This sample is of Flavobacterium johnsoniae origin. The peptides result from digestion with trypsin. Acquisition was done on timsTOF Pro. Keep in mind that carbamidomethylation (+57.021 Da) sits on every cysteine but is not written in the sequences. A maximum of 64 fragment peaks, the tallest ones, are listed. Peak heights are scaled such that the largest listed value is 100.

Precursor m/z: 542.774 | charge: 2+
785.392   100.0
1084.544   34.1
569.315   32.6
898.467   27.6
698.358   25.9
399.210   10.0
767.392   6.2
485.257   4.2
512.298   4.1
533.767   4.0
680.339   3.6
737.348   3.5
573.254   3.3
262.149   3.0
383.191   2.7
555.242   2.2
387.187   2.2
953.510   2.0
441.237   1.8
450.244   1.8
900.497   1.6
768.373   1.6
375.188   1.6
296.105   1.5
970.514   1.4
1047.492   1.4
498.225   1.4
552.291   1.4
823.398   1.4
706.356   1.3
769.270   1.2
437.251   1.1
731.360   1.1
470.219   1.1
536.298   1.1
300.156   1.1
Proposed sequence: DAISEGIHSR
Assignment confidence: 99%
Modifications: none
Chemical formula: C44H73N15O17
Monoisotopic mass: 1083.5309 Da
Share of listed intensity explained: 91%
Backbone bonds with an ion: 8 of 9
Protein match: Cobalt-zinc-cadmium resistance protein CzcA (SAMN05444388_10749, A0A1M5QJB6)
Location: 956-965
Precursor neutral mass: 1083.533 Da
Order taken from the database: S9-R10
Labelled peaks:
262.149: y2
300.156: b3
387.187: b4
399.210: y3
485.257: y9++
498.225: b5-H2O
512.298: y4
533.767: precursor-H2O++
552.291: y5-NH3
555.242: b6-H2O
569.315: y5
573.254: b6
680.339: y6-H2O
698.358: y6
767.392: y7-H2O
768.373: y7-NH3
785.392: y7
823.398: b8
898.467: y8
1084.544: precursor